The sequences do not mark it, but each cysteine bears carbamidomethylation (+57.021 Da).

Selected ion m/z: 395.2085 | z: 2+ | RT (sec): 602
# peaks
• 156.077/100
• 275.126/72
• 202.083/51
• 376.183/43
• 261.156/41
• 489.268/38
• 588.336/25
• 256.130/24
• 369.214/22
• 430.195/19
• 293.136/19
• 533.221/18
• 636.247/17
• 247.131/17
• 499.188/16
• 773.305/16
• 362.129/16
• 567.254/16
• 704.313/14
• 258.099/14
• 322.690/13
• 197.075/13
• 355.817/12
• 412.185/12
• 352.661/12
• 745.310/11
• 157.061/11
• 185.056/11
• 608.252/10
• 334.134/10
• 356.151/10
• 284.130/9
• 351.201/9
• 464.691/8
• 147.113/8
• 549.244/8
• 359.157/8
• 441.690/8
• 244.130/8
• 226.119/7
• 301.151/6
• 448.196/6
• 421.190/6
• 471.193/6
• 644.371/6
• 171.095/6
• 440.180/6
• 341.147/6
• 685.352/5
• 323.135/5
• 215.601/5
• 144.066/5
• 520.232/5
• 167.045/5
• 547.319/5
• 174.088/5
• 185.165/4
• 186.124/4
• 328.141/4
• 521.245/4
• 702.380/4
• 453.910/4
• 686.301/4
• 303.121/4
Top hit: SNVIDNK 99%
Backbone bonds with an ion: 6 of 6
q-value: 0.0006
Protein: PMS1 protein homolog 1 (PMS1, P54277)
Protein positions: 550-556
Residues the ladder does not order: none
Fragment assignments: [(147.11, "y1"), (174.09, "a2"), (185.06, "b2-NH3"), (202.08, "b2"), (244.13, "y2-NH3"), (261.16, "y2"), (301.15, "b3"), (359.16, "y3-NH3"), (376.18, "y3"), (489.27, "y4"), (588.34, "y5"), (685.35, "y6-NH3"), (702.38, "y6")]

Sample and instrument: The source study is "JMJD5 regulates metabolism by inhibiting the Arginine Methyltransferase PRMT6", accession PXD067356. Organisms in this study: Homo sapiens and Mus musculus. Sample details: genotype: JMJD5 wild type. The sample was digested using trypsin. Acquisition details: instrument Orbitrap Fusion Lumos, fragmentation HCD.